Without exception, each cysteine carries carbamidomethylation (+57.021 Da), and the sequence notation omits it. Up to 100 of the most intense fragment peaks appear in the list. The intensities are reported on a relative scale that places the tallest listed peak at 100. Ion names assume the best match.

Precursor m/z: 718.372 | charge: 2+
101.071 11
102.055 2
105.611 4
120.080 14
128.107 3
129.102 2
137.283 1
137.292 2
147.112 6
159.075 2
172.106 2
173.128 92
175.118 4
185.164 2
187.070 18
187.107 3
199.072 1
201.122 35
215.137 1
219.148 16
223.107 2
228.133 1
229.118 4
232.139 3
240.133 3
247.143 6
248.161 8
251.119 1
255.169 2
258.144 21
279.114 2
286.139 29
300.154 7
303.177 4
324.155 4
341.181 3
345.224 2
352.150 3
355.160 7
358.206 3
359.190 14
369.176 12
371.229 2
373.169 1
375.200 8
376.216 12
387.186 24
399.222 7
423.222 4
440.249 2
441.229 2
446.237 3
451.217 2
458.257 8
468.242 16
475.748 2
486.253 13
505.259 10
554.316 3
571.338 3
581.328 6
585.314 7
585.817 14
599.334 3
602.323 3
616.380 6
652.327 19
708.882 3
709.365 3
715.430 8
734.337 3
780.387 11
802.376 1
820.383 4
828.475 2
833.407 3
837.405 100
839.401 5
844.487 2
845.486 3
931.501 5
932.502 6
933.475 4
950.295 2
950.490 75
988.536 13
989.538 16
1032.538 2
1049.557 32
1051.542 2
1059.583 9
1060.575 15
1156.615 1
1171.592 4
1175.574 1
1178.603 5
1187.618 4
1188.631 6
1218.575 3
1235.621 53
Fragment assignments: 101.071: Q immonium; 102.055: E immonium; 120.080: F immonium; 129.102: y1-H2O; 147.112: y1; 159.075: internal-GE-CO; 173.128: a2; 187.070: internal-GE; 201.122: b2; 229.118: internal-EV; 240.133: b3-H2O; 248.161: y2; 258.144: b3; 286.139: internal-GEV; 300.154: internal-IGE; 358.206: y3-H2O; 359.190: y3-NH3; 369.176: b4-H2O; 376.216: y3; 387.186: b4; 399.222: internal-IGEV; 458.257: a5; 468.242: b5-H2O; 475.748: y8 2+; 486.253: b5; 505.259: y4; 571.338: a6; 581.328: b6-H2O; 599.334: b6; 652.327: y5; 709.365: precursor-H2O 2+; 780.387: y6; 820.383: y7-NH3; 837.405: y7; 950.490: y8; 1032.538: y9-NH3; 1049.557: y9; 1178.603: y10; 1235.621: y11
Putative IDs:
#1 SIGEVLGQFEQTK - high, 99%
Calculated monoisotopic mass: 1434.7355 Da
Matched intensity: 73%
Cleavages seen: 11 of 12
Observed mass: 1434.729 Da
Probable second peptide in the scan: FVQAGSEVSALLGR (2+), giving 175.118: y1; 232.139: y2; 247.143: b2; 345.224: y3; 375.200: b3; 446.237: b4; 844.487: y8; 988.536: y10

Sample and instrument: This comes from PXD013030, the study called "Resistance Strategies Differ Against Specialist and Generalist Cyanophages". Experimental condition: organism: Synechococcus; treatment: cyanophage infection. Proteins were proteolysed with trypsin. Spectra were acquired by HCD fragmentation; the instrument was Q Exactive.